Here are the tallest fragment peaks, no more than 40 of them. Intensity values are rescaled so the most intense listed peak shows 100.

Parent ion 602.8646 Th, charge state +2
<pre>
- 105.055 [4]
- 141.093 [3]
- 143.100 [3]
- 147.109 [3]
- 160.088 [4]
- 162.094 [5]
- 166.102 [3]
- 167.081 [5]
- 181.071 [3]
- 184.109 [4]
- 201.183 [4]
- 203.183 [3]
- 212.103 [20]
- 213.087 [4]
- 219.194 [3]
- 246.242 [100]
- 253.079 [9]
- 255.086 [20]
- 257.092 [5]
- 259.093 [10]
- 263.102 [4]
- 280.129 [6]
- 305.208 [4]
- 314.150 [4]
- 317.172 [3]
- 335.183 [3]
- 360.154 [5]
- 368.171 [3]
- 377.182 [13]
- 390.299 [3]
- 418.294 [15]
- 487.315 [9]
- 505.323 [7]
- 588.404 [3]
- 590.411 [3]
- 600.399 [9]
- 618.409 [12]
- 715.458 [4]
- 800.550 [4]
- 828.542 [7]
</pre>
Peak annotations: y2-NH3+ 263.102; y2+ 280.129; cleaved tag 305.208; y3-NH3+ 360.154; y3+ 377.182; a1+ 390.299; b1+ 418.294; b2-H2O+ 487.315; b2+ 505.323; a3+ 590.411; b3-H2O+ 600.399; b3+ 618.409; b4+ 715.458; a5+ 800.550; b5+ 828.542
Top candidate: [iTRAQ8plex]-ISLPLPNF (confidence 95%) / [iTRAQ8plex]-LSLPLPNF (confidence 5%)
I/L variants: identical fragment masses.
Mods: an iTRAQ 8-plex tag on the N-terminus
Calculated mass: 1203.7170 Da
Precursor mass error: -2.0 ppm
Matched intensity: 31%
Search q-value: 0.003
Cleavage: one end was not made by the enzyme
Order not fixed by the main ion series: N7-F8

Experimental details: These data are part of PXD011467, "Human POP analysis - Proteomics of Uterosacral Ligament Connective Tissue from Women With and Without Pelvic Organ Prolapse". The material is from Homo sapiens. Proteolytic enzyme: trypsin. The data come from Q Exactive.